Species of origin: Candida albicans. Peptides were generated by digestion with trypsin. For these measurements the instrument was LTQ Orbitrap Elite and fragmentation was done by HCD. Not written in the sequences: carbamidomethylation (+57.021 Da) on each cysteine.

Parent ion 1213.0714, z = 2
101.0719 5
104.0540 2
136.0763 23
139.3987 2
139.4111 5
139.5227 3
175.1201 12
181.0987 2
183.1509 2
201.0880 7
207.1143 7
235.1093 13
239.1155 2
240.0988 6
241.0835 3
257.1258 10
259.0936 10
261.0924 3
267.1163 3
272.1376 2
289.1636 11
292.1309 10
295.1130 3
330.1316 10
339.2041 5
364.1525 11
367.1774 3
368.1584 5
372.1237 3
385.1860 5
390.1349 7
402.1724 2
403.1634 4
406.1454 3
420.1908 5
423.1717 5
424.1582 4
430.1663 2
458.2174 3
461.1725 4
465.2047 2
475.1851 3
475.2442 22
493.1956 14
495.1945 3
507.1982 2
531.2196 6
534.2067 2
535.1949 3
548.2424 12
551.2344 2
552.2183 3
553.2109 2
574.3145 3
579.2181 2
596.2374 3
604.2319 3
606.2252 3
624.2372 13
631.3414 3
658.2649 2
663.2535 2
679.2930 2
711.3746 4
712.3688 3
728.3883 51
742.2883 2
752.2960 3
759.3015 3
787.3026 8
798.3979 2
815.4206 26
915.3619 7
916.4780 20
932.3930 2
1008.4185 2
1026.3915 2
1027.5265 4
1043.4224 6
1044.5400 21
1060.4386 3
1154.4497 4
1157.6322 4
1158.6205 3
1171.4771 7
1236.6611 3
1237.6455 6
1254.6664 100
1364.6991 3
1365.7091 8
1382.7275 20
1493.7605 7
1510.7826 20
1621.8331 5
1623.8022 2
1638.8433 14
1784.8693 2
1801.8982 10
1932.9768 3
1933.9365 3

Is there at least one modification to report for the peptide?
Negative.

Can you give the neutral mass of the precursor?
2424.128 Da [(m/z − 1.00728) × 2].

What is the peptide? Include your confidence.
YAEEMYQQQPIQTSPGVWNR [0.99]

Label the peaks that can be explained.
1254.6664  y11+
728.3883  y6+
815.4206  y7+
136.0763  imm Y
475.2442  y3+
1382.7275  y12+
916.4780  y8+
1510.7826  y13+
1638.8433  y14+
493.1956  b4+
624.2372  b5+
235.1093  b2+
175.1201  y1+
364.1525  b3+
289.1636  y2+
292.1309  YQ internal
257.1258  QQ internal
330.1316  AEE internal
1801.8982  y15+
259.0936  EE internal
1365.7091  y12-NH3+
787.3026  b6+
207.1143  a2+
915.3619  b7+
1493.7605  y13-NH3+
390.1349  EEM internal
201.0880  AE internal
1171.4771  b9+
1237.6455  y11-NH3+
1043.4224  b8+
420.1908  YQQ internal
385.1860  QQQ internal
101.0719  imm Q
423.1717  MYQ internal
339.2041  QPI internal
424.1582  EMY internal
461.1725  AEEM internal
1154.4497  b9-NH3+
631.3414  y5+
295.1130  MY internal
1236.6611  y11-H2O+
406.1454  EMY-H2O internal
759.3015  a6+
475.1851  b4-H2O+
552.2183  EMYQ internal
267.1163  MY-CO internal
574.3145  y4+
372.1237  EEM-H2O internal
606.2252  b5-H2O+
261.0924  EM internal
241.0835  EE-H2O internal
458.2174  y3-NH3+
551.2344  MYQQ internal
465.2047  a4+
798.3979  y7-NH3+
104.0540  imm M
1784.8693  y15-NH3+
272.1376  y2-NH3+
1026.3915  b8-NH3+

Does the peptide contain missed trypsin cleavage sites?
Zero missed sites.

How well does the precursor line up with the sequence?
The m/z should be 1213.0657 in theory, so the error is +4.7 ppm.